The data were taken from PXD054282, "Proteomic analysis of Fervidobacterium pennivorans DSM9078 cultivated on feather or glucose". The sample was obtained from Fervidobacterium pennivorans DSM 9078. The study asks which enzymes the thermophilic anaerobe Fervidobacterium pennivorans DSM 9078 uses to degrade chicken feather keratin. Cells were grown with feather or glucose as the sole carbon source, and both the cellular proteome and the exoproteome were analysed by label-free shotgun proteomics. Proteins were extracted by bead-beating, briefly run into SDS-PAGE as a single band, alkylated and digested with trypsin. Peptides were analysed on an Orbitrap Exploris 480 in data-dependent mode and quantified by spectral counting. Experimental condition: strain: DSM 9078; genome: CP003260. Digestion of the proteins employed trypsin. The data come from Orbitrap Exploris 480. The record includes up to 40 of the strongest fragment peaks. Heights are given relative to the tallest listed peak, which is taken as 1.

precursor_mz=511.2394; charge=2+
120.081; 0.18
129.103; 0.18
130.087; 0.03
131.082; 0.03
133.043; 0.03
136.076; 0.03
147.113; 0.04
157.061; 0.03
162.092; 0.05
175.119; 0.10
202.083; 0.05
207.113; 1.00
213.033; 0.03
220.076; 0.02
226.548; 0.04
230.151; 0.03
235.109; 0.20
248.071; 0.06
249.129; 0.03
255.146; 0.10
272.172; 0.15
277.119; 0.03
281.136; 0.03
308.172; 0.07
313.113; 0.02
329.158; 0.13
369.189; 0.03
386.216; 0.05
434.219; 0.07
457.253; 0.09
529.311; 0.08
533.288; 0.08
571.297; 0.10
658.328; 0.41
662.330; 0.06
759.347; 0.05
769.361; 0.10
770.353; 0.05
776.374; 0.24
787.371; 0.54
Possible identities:
- SFESNANPR (prob. 99%)
Modified residues: none
Molecular formula: C42H64N14O16
Explained intensity: 67%
Bonds covered: 7 of 8
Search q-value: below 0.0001
Source protein: Outer membrane protein beta-barrel domain-containing protein (Ferpe_1816, H9UEC4)
Taxon: Fervidobacterium pennivorans
Cleavage: one end was not made by the enzyme
Labelled peaks: 175.119 [y1] | 272.172 [y2] | 386.216 [y3] | 457.253 [y4] | 571.297 [y5] | 658.328 [y6] | 787.371 [y7] | 235.109 [b2] | 255.146 [y2-NH3] | 369.189 [y3-NH3] | 769.361 [y7-H2O] | 207.113 [a2] | 202.083 [SN internal] | 277.119 [FE internal] | 120.081 [imm F]